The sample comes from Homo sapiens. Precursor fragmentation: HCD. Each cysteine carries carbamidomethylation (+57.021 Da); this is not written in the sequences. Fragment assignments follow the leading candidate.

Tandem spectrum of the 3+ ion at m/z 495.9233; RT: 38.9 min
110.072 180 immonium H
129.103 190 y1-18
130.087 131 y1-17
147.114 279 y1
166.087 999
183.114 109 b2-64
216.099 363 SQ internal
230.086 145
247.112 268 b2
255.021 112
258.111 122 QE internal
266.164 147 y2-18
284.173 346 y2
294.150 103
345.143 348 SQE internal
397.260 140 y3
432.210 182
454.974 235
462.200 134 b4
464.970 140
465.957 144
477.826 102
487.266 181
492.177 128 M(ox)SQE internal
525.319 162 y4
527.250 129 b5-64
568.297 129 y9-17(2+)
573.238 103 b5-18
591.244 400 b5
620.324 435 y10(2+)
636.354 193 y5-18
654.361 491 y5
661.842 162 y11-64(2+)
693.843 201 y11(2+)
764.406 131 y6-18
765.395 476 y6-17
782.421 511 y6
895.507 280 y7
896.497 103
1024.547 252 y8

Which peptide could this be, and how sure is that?
VM(ox)SQEIQEQLHK
Match confidence: probable, 90%

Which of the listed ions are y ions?
y1, y2, y3, y4, y5, y6, y7, y8, y10 and y11.

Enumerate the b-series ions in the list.
b2, b4 and b5.

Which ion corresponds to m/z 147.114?
Peak at m/z 147.114, assigned y1: the last residue (K), charge 1+.